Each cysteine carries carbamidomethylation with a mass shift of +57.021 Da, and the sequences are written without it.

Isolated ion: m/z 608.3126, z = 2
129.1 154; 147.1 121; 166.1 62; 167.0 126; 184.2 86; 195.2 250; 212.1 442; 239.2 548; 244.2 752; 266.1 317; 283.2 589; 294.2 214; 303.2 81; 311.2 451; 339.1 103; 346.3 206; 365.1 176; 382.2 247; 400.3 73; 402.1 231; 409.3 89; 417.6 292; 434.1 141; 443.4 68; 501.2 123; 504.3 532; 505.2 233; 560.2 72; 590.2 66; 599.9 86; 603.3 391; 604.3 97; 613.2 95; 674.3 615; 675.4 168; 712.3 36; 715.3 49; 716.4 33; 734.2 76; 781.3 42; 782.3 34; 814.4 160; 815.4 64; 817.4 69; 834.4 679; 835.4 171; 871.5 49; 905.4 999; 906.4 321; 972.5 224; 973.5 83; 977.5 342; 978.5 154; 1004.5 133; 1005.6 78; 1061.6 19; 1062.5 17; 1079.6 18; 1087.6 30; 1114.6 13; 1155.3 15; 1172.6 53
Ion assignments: 147.1 -> y1, 346.3 -> y3, 504.3 -> y5, 603.3 -> y6, 674.3 -> y7, 834.4 -> y8, 905.4 -> y9, 1004.5 -> y10, 1061.6 -> y11, 212.1 -> b2, 311.2 -> b3, 382.2 -> b4, 613.2 -> b6, 712.3 -> b7, 129.1 -> y1-H2O, 400.3 -> y4-NH3, 817.4 -> y8-NH3, 195.2 -> b2-NH3, 294.2 -> b3-NH3, 365.1 -> b4-NH3, 781.3 -> b8-H2O, 184.2 -> a2, 283.2 -> a3, 505.2 -> y5 isotope, 604.3 -> y6 isotope, 675.4 -> y7 isotope, 835.4 -> y8 isotope, 906.4 -> y9 isotope, 1005.6 -> y10 isotope
Proposed peptide: [Delta:H(2)C(2)]-QGVACAVSAAQK
Match confidence: 0.85
Calculated monoisotopic mass: 1214.6078 Da
Error: +2.4 ppm
Cleavages seen: 9 of 11
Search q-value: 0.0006
Protein's organism: Danio rerio
Observed mass: 1214.611 Da

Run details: The sample was sourced from Danio rerio. The sample: material: extracellular vesicles. Proteins were proteolysed with trypsin. Peptides were fragmented with HCD and the spectra were recorded on LTQ Orbitrap. Expect fragment mass errors of up to 0.5 m/z.